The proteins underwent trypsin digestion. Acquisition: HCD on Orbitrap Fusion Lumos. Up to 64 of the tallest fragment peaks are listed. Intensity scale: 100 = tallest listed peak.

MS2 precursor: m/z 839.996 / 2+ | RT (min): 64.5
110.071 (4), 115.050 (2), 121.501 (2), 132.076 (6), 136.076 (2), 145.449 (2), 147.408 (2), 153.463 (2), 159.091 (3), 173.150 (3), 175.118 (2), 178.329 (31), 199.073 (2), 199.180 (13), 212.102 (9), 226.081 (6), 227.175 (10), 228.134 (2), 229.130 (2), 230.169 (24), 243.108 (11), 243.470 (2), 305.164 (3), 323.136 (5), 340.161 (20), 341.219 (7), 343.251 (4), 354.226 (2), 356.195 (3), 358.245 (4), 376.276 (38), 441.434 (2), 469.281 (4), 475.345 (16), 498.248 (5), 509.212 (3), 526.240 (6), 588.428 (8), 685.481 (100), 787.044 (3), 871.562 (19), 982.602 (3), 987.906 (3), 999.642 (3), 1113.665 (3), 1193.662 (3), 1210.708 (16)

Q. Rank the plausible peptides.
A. LLNQPNQWPLVK(tmt)
Reliability: 0.99

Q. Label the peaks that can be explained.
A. imm(W) (159.091), a_2 (199.180), int PN (212.102), b_2 (227.175), int LN (228.134), whole tag (230.169), int NQ (243.108), int NQP (340.161), b_3 (341.219), int LNQ (356.195), y_1 (376.276), b_4 (469.281), y_2 (475.345), int PNQW (526.240), y_3 (588.428), y_4 (685.481), y_5 (871.562), y_6-NH3 (982.602), y_7 (1113.665), y_8 (1210.708)